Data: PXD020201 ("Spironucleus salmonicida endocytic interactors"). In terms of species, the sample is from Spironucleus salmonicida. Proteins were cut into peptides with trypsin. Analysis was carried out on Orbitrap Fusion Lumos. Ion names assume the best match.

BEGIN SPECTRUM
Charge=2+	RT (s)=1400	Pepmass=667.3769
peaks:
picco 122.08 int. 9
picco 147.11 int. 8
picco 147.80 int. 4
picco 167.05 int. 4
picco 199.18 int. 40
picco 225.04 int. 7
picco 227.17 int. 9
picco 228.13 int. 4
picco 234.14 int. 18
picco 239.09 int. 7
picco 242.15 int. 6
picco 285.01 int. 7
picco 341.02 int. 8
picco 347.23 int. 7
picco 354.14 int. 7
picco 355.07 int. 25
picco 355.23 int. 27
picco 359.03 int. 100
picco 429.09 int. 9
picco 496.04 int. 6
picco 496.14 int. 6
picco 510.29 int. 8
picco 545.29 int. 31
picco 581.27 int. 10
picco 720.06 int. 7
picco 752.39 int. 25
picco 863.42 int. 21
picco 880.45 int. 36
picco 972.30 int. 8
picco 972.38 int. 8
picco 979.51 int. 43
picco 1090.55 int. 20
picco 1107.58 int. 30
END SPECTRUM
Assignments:
y1 +K	147.11
y2 +S	234.14
y3 +L	347.23
y4 +Y	510.29
y6 +NQ	752.39
y7 +Q	880.45
y8 +V	979.51
y9 +Q	1107.58
b2 +IL	227.17
b3 +Q	355.23
y7-17	863.42
y9-17	1090.55
y9-18^2	545.29
a2	199.18
int QV	228.13
int LQ	242.15
Interpretation: ILQVQNQYLSK (confident, 99%)
Mass error: -0.7 ppm | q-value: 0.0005 | Precursor neutral mass: 1332.739 Da